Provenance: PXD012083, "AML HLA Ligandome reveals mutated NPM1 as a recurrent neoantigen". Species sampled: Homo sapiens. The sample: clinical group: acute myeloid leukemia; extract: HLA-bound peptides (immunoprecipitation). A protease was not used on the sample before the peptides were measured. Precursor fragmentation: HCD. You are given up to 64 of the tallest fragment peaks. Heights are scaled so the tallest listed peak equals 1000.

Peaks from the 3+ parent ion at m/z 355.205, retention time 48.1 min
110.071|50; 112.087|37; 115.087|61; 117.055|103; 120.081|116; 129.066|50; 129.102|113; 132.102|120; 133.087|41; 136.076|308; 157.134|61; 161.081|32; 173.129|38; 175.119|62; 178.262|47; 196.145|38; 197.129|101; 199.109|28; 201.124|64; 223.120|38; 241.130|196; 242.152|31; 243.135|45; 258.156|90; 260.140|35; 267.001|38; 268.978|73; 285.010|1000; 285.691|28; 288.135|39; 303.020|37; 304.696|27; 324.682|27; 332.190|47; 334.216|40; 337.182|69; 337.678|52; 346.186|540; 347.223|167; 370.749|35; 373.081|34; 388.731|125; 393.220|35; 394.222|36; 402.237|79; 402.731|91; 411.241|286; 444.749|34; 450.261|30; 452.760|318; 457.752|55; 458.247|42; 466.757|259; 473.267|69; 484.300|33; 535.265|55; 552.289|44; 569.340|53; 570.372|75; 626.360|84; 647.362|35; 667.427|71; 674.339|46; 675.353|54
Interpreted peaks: y1 at 132.102 | b2 at 258.156 | b5 at 535.265 | b6++ at 346.186 | b7++ at 402.731 | b8++ at 466.757 | y2-H2O at 242.152 | y2-NH3 at 243.135 | y5-NH3 at 569.340 | y6-NH3 at 626.360 | y8-NH3++ at 473.267 | b2-NH3 at 241.130 | b6-NH3 at 674.339 | b6-H2O++ at 337.182 | b8-H2O++ at 457.752 | b8-NH3++ at 458.247 | imm(R-NH3) at 112.087 | imm(Y) at 136.076
Putative peptide: TRYGGRLQI, near certain, 99%
Chemical formula: C46H78N16O13 | Share of listed intensity explained: 36% | Cleavages seen: 5 of 8 | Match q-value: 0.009 | Protein: DNA-directed RNA polymerase, mitochondrial (POLRMT, O00411) | Position in protein: 1002-1010 | Neutral mass: 1062.593 Da